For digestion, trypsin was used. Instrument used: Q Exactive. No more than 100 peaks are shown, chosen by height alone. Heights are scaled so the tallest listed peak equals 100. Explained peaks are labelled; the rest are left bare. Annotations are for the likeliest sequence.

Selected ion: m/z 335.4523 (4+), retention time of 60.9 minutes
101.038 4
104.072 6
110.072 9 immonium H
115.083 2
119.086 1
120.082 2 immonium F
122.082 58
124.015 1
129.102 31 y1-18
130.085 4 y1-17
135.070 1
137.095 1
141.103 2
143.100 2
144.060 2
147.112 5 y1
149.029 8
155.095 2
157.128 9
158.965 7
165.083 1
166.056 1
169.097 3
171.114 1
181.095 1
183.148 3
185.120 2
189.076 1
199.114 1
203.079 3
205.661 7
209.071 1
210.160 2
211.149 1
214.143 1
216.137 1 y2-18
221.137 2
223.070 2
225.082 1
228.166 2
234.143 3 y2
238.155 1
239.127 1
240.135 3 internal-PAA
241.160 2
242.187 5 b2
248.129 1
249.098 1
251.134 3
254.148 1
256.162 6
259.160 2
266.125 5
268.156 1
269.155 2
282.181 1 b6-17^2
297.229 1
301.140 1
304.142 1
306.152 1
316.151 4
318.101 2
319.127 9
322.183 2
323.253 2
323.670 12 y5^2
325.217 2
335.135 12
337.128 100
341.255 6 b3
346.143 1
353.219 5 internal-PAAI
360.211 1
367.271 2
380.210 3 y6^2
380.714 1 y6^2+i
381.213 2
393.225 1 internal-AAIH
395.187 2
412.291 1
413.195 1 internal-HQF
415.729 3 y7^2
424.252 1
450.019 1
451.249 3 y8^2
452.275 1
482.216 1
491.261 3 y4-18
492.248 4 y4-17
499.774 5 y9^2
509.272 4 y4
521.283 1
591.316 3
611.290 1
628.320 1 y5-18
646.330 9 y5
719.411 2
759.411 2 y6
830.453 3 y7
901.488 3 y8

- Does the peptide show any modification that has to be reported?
  Modifications to report: none.

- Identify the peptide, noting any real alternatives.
  IKVPAAIHQFSK (near certain, 99%)

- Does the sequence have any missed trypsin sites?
  Cleavage was missed after K2, for a total of 1.